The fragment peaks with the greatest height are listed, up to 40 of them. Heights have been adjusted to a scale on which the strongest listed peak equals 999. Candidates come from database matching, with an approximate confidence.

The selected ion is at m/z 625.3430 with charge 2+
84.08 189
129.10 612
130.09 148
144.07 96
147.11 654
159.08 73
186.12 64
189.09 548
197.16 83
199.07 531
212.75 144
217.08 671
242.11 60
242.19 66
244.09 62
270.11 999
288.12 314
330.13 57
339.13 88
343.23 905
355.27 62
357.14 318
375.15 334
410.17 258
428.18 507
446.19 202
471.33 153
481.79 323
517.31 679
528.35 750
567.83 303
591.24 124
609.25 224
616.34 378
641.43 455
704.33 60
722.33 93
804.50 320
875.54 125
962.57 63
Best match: DTASAYLGKPVK (99%)
Chemical formula: C56H92N14O18
Calculated monoisotopic mass: 1248.6714 Da
Precursor error: +0.0 ppm
Explained intensity: 92%
Bonds covered: 10 of 11
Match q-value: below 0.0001
Neutral mass: 1248.671 Da
Residues whose order the peaks leave open: P10-V11
Ions assigned:
Imm-K-NH3	84.08
y1-H2O	129.10
y1-NH3	130.09
y1	147.11
int. AS	159.08
int. GK	186.12
a2	189.09
b2-H2O	199.07
b2	217.08
b3-H2O	270.11
b3	288.12
y3	343.23
b4-H2O	357.14
b4	375.15
b5-H2O	428.18
b5	446.19
y4	471.33
y9^2	481.79
y10^2	517.31
y5	528.35
y11^2	567.83
b6-H2O	591.24
b6	609.25
precursor-H2O^2	616.34
y6	641.43
b7-H2O	704.33
b7	722.33
y7	804.50
y8	875.54
y9	962.57

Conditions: Organism: Cryptococcus neoformans VNI. Conditions of this sample: strain: clinical isolate 2807 (VNI); material: cytoplasmic protein extract of yeast cells; medium: minimal medium. The protease used was trypsin. Data acquired on Q Exactive HF.